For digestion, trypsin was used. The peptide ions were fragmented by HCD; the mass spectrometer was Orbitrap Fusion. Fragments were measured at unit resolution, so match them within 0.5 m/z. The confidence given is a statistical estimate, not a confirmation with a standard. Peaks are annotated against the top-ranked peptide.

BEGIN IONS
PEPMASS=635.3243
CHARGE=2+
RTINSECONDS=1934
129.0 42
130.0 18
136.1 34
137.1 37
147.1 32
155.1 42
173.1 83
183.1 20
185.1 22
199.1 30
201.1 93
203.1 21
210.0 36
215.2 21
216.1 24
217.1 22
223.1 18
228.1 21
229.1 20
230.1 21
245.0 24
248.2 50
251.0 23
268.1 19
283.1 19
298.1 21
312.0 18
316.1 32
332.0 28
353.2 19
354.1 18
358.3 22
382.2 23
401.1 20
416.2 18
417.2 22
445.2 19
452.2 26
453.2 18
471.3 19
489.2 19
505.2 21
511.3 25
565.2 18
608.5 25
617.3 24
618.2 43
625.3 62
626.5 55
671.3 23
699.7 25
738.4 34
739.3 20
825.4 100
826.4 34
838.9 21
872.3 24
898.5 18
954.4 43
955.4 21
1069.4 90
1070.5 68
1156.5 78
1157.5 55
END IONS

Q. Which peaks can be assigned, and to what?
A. 137.1: y1-H2O | 155.1: y1 | 173.1: a2 | 183.1: b2-H2O | 201.1: b2 | 268.1: y2 | 298.1: b3-H2O | 316.1: b3 | 382.2: y3 | 417.2: a4 | 445.2: b4 | 511.3: y4 | 617.3: a6 | 625.3: y5 | 738.4: y6 | 739.3: y6 iso1 | 825.4: y7 | 826.4: y7 iso1 | 954.4: y8 | 955.4: y8 iso1 | 1069.4: y9 | 1070.5: y9 iso1 | 1156.5: y10 | 1157.5: y10 iso1

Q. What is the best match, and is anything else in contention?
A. ISDESINENLK[+8.0142]
Chance of being right: 99%

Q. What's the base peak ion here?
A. m/z 825.4 is identified as y7, representing the last 7 residues (SINENLK), charge 1+.

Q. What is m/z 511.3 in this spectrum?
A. At m/z 511.3 the ion is y4, which denotes the last 4 residues (ENLK), charge 1+.

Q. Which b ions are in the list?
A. b2, b3 and b4.